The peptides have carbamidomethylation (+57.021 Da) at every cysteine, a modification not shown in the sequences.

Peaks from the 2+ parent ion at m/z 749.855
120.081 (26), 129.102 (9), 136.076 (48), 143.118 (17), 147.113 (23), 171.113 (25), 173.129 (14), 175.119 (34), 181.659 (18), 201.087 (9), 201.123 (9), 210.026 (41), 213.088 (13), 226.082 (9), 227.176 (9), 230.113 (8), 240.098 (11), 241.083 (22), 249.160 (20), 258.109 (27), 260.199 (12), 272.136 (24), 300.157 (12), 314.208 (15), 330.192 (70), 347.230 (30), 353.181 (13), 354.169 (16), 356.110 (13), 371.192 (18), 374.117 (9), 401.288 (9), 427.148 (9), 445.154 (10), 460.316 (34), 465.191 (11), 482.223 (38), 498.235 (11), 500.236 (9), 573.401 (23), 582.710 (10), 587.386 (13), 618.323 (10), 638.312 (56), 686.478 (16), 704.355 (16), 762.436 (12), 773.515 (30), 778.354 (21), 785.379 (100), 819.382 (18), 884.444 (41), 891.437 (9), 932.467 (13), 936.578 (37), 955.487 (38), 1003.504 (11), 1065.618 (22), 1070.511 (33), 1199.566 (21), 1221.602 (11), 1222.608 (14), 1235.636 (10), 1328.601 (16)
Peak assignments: imm. F at 120.08, a_2 at 143.12, b_2 at 171.11, y_1 at 175.12, b_3 at 300.16, y_3-NH3 at 465.19, y_3 at 482.22, y_5 at 638.31, y_6 at 785.38, y_7 at 884.44, y_8 at 955.49, y_9 at 1070.51, y_10 at 1199.57, y_11 at 1328.60
Plausible peptides:
  VAEEDAVFGVFCR - 99%
Molecular formula: C66H99N17O21S | Share of listed intensity explained: 34% | Cleavages seen: 9 of 12 | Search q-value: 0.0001 | Protein: Probable enoyl-CoA hydratase EchA5 (Enoyl hydrase) (Unsaturated acyl-CoA hydratase) (Crotonase) (echA5, I6Y4E8) | Residues: 119-131 | Species: Mycobacterium tuberculosis

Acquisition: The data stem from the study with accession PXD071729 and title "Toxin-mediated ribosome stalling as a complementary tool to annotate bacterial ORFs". The sample was sourced from Mycobacterium tuberculosis H37Rv. Cleavage enzyme: trypsin. The mass spectrometer used for acquisition was Orbitrap Eclipse.